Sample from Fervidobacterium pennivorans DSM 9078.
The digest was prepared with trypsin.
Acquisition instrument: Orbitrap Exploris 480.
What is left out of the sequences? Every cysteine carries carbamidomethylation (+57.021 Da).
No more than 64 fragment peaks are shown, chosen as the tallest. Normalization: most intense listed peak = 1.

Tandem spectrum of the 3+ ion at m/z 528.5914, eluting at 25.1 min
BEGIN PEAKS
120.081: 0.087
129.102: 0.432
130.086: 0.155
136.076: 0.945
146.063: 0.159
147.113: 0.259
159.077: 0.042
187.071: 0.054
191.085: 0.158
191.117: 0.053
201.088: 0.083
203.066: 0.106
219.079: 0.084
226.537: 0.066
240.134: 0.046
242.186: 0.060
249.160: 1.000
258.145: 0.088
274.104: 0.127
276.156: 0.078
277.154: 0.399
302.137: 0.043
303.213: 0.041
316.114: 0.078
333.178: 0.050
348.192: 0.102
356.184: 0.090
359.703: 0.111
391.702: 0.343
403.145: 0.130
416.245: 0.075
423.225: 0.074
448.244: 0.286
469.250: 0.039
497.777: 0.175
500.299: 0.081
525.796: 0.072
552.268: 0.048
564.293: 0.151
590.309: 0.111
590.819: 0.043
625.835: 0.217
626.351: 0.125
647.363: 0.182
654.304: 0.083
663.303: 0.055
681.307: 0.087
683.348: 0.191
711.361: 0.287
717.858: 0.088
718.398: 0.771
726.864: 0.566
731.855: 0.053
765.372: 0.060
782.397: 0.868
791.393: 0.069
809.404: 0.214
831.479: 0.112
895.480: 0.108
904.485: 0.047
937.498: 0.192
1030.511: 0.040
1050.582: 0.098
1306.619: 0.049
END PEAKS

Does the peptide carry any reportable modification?
No modifications to list.

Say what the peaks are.
147.113 (y1) | 276.156 (y2) | 423.225 (y3) | 552.268 (y4) | 681.307 (y5) | 809.404 (y6) | 937.498 (y7) | 469.250 (y7++) | 1050.582 (y8) | 525.796 (y8++) | 625.835 (y10++) | 683.348 (y11++) | 726.864 (y12++) | 219.079 (b2) | 129.102 (y1-H2O) | 130.086 (y1-NH3) | 258.145 (y2-H2O) | 663.303 (y5-H2O) | 791.393 (y6-H2O) | 717.858 (y12-H2O++) | 191.085 (a2) | 274.104 (SDA internal) | 316.114 (DAE internal) | 403.145 (SDAE internal) | 120.081 (imm. F)

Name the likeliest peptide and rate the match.
1. MSDAELKKEEFEK - confident, 99%

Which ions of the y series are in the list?
y1, y2, y3, y4, y5, y6, y7, y8, y10, y11 and y12.

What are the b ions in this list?
b2.

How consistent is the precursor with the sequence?
The error is -1.6 ppm relative to the theoretical m/z of 528.5922.

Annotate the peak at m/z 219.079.
m/z 219.079 = b2; the first 2 residues (MS), charge 1+.